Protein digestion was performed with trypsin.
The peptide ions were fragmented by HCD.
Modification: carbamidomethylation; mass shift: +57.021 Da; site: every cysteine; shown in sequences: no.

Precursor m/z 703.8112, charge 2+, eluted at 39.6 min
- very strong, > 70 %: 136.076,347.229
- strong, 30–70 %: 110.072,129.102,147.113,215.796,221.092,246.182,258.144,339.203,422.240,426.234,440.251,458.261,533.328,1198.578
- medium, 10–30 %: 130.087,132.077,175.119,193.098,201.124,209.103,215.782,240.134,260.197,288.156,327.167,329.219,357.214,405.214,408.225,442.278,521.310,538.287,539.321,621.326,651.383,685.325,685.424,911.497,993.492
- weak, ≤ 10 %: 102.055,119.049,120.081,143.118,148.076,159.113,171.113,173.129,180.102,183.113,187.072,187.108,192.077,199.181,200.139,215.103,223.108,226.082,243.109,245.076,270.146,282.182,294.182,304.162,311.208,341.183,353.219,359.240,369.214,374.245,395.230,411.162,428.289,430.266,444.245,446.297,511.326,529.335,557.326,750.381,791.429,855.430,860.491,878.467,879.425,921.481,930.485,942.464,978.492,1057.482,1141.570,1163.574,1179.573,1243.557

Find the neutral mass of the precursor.
That works out to 1405.608 Da: (m/z − 1.00728) × 2.

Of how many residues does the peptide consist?
12 residues long.

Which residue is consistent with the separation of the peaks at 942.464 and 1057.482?
Observed difference: 115.018. Matching residue: aspartate (D). Residue mass: 115.027.

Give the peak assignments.
136.076 (imm. Y) | 129.102 (y1-18) | 147.113 (y1) | 221.092 (b2) | 258.144 (internal SGL) | 240.134 (internal SGL-18) | 260.197 (y2) | 130.087 (y1-17) | 621.326 (y5-64) | 193.098 (a2) | 357.214 (y3-18) | 685.325 (y5) | 993.492 (y9-64) | 538.287 (y4) | 102.055 (imm. E) | 791.429 (y7-64) | 855.430 (y7) | 942.464 (y8) | 878.467 (y8-64) | 1057.482 (y9) | 1243.557 (y11)

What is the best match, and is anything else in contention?
1. YGEDSGLM[+15.9949]YDLK - 99%

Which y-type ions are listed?
y1, y2, y4, y5, y7, y8, y9 and y11.

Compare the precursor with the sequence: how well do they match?
The theoretical value, m/z 703.8109, yields a relative error of +0.5 ppm.

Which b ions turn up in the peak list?
b2.